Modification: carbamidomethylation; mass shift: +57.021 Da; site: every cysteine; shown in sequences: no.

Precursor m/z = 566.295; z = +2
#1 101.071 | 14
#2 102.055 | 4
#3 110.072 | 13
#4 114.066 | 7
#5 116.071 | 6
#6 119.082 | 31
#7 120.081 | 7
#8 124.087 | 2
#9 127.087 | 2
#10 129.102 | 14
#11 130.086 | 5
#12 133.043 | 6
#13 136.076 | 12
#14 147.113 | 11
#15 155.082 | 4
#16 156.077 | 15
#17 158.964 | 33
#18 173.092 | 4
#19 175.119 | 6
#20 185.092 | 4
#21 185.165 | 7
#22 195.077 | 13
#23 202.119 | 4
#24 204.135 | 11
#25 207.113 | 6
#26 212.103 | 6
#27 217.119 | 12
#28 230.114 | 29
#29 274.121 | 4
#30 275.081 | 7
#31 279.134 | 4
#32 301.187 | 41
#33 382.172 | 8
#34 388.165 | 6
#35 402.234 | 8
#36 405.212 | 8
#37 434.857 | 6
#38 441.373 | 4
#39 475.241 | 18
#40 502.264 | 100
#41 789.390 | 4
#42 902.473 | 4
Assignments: imm(Q) 101.071 | y1-H2O 129.102 | y1-NH3 130.086 | imm(C(cam)) 133.043 | y1 147.113 | a2 202.119 | y2 204.135 | b2-H2O 212.103 | b2 230.114 | y3 301.187 | int(ICN) 388.165 | y4 402.234 | y7 789.390 | y8 902.473
Best candidate: TQICNITPGK 99%
Elemental formula: C47H82N14O16S; Theoretical neutral mass: 1130.5754 Da; Matched intensity: 32%; Termini: one end was not made by the enzyme; Residues whose order the peaks leave open: T1-Q2, C4-I6

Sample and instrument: The sample was taken from Rattus norvegicus. Sample conditions: method: nanoLC-MS/MS, data-dependent acquisition, label-free. Protease used: trypsin.